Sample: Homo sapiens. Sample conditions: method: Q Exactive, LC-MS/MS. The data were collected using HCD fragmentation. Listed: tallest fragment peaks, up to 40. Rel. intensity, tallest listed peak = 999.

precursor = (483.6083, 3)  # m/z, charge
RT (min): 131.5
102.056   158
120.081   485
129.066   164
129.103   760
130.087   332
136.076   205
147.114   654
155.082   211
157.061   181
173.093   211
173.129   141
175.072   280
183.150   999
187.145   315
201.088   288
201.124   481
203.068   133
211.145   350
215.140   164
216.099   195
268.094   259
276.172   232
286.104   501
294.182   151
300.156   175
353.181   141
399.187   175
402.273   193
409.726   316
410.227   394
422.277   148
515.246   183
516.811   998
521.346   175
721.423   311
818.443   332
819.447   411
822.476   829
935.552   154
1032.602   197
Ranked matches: {"N[+0.9840]STIPITAEVFKK": "98%"}
Mass error: +7.5 ppm
Share of listed intensity explained: 71%
Bond coverage: 8 of 12
Species: Homo sapiens
Precursor neutral mass: 1447.803 Da
Peak labels: 102.056 is Imm-E, 120.081 is Imm-F, 129.103 is y1-H2O, 130.087 is y1-NH3, 147.114 is y1, 155.082 is internal TA-H2O, 173.093 is internal TA, 175.072 is a2, 183.150 is internal IP-CO, 187.145 is internal TI-CO, 201.088 is internal AE, 203.068 is b2, 211.145 is internal IP, 215.140 is internal TI, 276.172 is internal FK, 286.104 is b3-H2O, 300.156 is internal AEV, 399.187 is b4-H2O, 422.277 is y3, 516.811 is y9^2+, 521.346 is y4, 721.423 is y6, 822.476 is y7, 935.552 is y8, 1032.602 is y9